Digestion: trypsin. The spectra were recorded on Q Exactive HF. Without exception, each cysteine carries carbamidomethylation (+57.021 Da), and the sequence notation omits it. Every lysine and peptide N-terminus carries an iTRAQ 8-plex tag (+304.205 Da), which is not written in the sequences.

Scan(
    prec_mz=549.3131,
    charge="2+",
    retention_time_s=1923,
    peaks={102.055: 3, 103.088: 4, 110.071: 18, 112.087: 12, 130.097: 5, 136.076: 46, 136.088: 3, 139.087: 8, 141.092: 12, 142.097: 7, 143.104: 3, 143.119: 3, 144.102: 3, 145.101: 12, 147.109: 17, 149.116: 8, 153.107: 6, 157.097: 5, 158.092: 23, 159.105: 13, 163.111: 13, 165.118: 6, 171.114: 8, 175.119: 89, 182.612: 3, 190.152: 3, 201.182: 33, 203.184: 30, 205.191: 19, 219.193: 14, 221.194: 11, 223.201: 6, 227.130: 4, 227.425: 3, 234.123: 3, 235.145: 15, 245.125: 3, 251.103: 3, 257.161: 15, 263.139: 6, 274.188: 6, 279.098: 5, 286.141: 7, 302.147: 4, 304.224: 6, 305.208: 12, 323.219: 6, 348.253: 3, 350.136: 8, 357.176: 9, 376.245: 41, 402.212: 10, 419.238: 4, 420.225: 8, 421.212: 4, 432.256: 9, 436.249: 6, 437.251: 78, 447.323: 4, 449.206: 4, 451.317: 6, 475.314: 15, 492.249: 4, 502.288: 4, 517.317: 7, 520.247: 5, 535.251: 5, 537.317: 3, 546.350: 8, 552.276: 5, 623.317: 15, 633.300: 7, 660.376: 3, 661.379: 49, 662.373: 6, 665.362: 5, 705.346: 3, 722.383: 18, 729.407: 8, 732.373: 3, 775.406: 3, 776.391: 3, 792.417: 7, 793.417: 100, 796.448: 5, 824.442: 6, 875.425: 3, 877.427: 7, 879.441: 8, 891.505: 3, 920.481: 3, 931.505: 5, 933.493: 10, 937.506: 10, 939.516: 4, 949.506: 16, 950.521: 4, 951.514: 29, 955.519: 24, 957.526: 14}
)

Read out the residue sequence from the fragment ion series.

Converting the precursor at m/z 549.3131 (2+) to neutral mass gives 1096.612 Da.

y ions, from the C-terminus, starting at water plus a proton (19.018):
y1 175.119: +156.101 = R
y2 274.188: +99.069 = V
y3 437.251: +163.063 = Y
y4 552.276: +115.025 = D
y5 623.317: +71.041 = A
y6 722.383: +99.066 = V
Difference between MH+ and the last y ion: 375.24 = A with the terminal +304.21

The b series goes from the N-terminus, and its starting value is a proton (1.007):
b1 376.245: +375.238 = A with the terminal +304.21
b2 475.314: +99.069 = V
b3 546.350: +71.036 = A
b4 661.379: +115.029 = D
b5 824.442: +163.063 = Y
MH+ - H2O - last b ion: 255.17 = a mass that would fit R + V

The matching peptide is AVADYVR; 1096.618 Da is its calculated mass.

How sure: firm
Ion assignments: 112.087 is imm R-NH3 | 136.076 is imm Y | 158.092 is y1-NH3 | 175.119 is y1 | 257.161 is y2-NH3 | 274.188 is y2 | 286.141 is int(VAD) | 348.253 is a1 | 350.136 is int(ADY) | 376.245 is b1 | 419.238 is y3-H2O | 420.225 is y3-NH3 | 437.251 is y3 | 447.323 is a2 | 475.314 is b2 | 535.251 is y4-NH3 | 546.350 is b3 | 552.276 is y4 | 623.317 is y5 | 661.379 is b4 | 705.346 is y6-NH3 | 722.383 is y6 | 796.448 is a5 | 824.442 is b5